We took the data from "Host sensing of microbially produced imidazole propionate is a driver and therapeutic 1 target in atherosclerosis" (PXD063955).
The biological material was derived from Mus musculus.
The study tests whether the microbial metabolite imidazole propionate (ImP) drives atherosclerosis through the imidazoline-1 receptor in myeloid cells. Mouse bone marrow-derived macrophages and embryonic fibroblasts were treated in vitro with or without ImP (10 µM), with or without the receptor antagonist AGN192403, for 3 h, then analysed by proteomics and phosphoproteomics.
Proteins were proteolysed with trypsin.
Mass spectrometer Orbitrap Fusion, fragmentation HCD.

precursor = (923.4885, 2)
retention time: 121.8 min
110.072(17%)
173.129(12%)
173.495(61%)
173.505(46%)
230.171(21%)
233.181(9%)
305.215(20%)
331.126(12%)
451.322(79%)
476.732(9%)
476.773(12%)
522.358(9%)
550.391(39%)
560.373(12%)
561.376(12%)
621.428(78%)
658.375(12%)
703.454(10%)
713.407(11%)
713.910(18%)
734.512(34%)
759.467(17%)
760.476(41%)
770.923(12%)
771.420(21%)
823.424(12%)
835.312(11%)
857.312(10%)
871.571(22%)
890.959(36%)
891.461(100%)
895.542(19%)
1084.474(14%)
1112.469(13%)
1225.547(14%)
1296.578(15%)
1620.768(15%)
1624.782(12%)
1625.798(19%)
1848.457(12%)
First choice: SLTNDWEEHLAVK(tmtpro)
Confidence: secure
Close rivals: -
Modifications: a TMTpro tag on K13
Chemical formula: C76[13C]7H129N19[15N]2O26
Calculated mass: 1844.9593 Da
Precursor mass error: +1.7 ppm
Matched intensity: 42%
Organism: Mus musculus
Precursor neutral mass: 1844.962 Da
Order not fixed by the main ion series: S1-L2, T3-D5, W6-E8
Interpreted peaks: y1 at 451.322, y3 at 621.428, y2 at 550.391, y4 at 734.512, y5 at 871.571, intact tag at 305.215, H immonium at 110.072, b11 at 1296.578, b10 at 1225.547, a9 at 1084.474, b9 at 1112.469, y11 2+ at 823.424, int TND at 331.126, y8 2+ at 658.375, a2 at 173.129